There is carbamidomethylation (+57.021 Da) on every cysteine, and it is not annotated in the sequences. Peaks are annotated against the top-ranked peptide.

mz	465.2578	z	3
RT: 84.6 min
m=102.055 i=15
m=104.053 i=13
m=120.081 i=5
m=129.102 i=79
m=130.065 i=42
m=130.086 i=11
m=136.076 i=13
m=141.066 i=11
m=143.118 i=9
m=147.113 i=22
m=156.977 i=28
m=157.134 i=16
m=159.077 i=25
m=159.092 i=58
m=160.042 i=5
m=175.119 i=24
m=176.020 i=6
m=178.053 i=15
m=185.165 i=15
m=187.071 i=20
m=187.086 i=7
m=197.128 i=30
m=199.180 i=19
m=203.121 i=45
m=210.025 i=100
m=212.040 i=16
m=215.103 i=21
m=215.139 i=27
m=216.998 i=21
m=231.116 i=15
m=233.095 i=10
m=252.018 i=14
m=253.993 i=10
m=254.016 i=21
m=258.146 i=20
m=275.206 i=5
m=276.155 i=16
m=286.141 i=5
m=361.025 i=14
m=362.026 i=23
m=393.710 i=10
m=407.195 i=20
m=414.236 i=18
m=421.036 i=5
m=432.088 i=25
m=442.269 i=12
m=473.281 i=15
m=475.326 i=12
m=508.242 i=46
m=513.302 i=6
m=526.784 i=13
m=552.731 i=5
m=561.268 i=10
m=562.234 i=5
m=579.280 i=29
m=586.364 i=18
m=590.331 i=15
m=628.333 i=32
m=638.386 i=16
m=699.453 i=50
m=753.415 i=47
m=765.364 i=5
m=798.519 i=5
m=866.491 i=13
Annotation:
- a1, 102.06
- y1-H2O, 129.10
- y1-NH3, 130.09
- Y immonium, 136.08
- y1, 147.11
- a2, 215.14
- y2, 275.21
- y4, 475.33
- y9(2+), 526.78
- y5, 638.39
- y6, 753.42
- y7, 866.49
Match: ELVDAIDYTVKK
How sure: probable
PTMs: none; Formula: C63H104N14O21; Calculated monoisotopic mass: 1392.7500 Da; Error: +1.1 ppm; Cleavages seen: 7 of 11; Observed mass: 1392.752 Da
Likely co-fragmented peptide: GEKVVDWATMEK (3+, m/z 464.90): b2 187.07, y2 276.16, y3 407.20, b4 414.24, y4 508.24, b5 513.30, y5 579.28, b6 628.33, y6 765.36

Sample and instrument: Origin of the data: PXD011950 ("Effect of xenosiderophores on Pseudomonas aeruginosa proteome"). The sample analysed here came from Pseudomonas aeruginosa PAO1. Sample details: strain: PAO1; material: cell lysate; medium: iron-starvation medium. The sample was digested using trypsin. The mass spectrometer used for acquisition was Q Exactive.